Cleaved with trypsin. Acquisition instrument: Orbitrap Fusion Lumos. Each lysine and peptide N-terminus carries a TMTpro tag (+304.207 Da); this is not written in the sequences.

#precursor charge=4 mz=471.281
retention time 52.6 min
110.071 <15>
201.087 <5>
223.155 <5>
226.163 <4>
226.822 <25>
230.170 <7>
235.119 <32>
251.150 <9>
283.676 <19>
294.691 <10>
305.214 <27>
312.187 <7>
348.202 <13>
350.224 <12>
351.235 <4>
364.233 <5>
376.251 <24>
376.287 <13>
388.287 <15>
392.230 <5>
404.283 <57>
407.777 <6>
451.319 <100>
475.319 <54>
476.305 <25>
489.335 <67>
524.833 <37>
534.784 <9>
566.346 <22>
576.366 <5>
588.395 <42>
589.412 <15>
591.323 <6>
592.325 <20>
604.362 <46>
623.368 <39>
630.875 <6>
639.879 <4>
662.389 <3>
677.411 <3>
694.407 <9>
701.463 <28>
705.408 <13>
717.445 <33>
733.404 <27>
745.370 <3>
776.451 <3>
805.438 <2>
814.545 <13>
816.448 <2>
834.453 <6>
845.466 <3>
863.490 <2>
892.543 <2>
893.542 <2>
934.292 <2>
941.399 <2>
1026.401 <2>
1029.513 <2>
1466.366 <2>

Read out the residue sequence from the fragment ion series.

From precursor m/z 471.281 and charge 4+, the neutral mass comes to 1881.095 Da.

y ladder as read from the C-terminus, with water plus a proton (19.018) as the base:
y1 451.319: +432.301 = K(+304.21)
y3 701.463: +250.144 = a gap that could be H + L/I
y4 814.545: +113.082 = L/I
From the last y ion up to MH+: 1067.56 = a stretch that the mass alone does not identify

The b series goes from the N-terminus, and its starting value is a proton (1.007):
b1 404.283: +403.276 = V with the terminal +304.21
b2 475.319: +71.036 = A
b3 604.362: +129.043 = E
b4 733.404: +129.042 = E
b5 834.453: +101.049 = T

The complement of y 814.545 lies 234.11 from b 834.453: a gap that could be A + Y, or F + S, or H + P

Reading, N- to C-terminus: VAEET[234.11]L[250.144]K (unresolved stretches are given as masses). L = Leu or Ile.

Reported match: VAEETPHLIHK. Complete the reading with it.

- PH: calculated 234.112, observed 234.11
- IH: calculated 250.143, observed 250.144
Total: 1881.097 Da calculated, 1881.095 Da from the precursor.

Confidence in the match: almost certain, 99%
Interpreted peaks:
110.071: immonium H
201.087: internal-AE
223.155: internal-HL-CO
226.163: y1 2+
235.119: internal-PH
251.150: internal-HL
294.691: y2 2+
305.214: intact tag
348.202: internal-PHL
350.224: y6 3+
351.235: y3 2+
364.233: internal-HLI
376.287: a1
404.283: b1
407.777: y4 2+
451.319: y1
475.319: b2
476.305: y5 2+
524.833: y6 2+
534.784: b7 2+
566.346: y7-H2O 2+
576.366: a3
591.323: b8 2+
604.362: b3
630.875: y8-H2O 2+
639.879: y8 2+
701.463: y3
705.408: a4
733.404: b4
814.545: y4
816.448: b5-H2O
834.453: b5